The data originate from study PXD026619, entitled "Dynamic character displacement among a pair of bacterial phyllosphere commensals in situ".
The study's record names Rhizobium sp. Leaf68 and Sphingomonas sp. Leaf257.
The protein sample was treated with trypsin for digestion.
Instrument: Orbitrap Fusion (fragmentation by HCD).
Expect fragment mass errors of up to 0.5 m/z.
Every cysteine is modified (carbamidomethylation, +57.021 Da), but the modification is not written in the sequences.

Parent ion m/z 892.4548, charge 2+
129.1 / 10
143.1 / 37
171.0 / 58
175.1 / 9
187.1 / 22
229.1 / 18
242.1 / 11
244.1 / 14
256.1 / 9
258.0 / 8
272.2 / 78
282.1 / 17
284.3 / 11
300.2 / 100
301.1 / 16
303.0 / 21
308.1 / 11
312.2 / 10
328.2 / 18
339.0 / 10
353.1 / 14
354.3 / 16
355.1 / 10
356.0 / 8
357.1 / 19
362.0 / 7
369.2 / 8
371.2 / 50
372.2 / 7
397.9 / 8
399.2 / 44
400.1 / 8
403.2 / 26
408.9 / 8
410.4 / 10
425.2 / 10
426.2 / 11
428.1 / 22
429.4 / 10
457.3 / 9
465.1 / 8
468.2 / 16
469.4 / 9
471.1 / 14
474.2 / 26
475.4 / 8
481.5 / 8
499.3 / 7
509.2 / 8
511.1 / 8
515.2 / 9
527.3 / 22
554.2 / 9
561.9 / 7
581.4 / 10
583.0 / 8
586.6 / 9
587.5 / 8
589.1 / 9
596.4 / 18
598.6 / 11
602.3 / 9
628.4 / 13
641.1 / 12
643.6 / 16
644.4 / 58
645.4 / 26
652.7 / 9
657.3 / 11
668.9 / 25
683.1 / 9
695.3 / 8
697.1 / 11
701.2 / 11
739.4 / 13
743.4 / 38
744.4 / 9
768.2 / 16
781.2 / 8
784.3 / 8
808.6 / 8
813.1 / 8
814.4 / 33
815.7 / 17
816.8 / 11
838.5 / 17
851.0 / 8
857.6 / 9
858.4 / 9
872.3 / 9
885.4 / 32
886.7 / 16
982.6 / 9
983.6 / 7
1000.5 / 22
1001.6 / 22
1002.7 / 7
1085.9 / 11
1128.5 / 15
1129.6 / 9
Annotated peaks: {"175.1": "y1 +R", "403.2": "y3 +MP", "474.2": "y4 +A", "644.4": "y6 +GL", "743.4": "y7 +V", "814.4": "y8 +A", "885.4": "y9 +A", "1000.5": "y10 +D", "1128.5": "y12 +GA", "171.0": "b2 +AV", "300.2": "b3 +E", "399.2": "b4 +V", "527.3": "b6 +AG", "784.3": "b9 +EGA", "282.1": "b3-18", "509.2": "b6-18", "695.3": "b8-18", "143.1": "a2", "371.2": "a4", "499.3": "a6", "628.4": "a7", "272.2": "y2 or a3", "400.1": "b4 13C", "475.4": "y4 13C", "645.4": "y6 13C", "744.4": "y7 13C", "1129.6": "y12 13C"}
What it could be:
1. AVEVAGEGADAAVGLAMPR, 0.99
Elemental formula: C75H126N22O26S | Monoisotopic mass: 1782.8934 Da | Error: +0.9 ppm | Explained intensity: 48% | Bond coverage: 13 of 18 | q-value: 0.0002 | Protein match: LysR family transcriptional regulator (HKX05_05185, A0A7Y7UTR2) | Protein positions: 249-267 | Residues the ladder does not order: A1-V2, A5-G6, G8-A9, G14-L15, M17-P18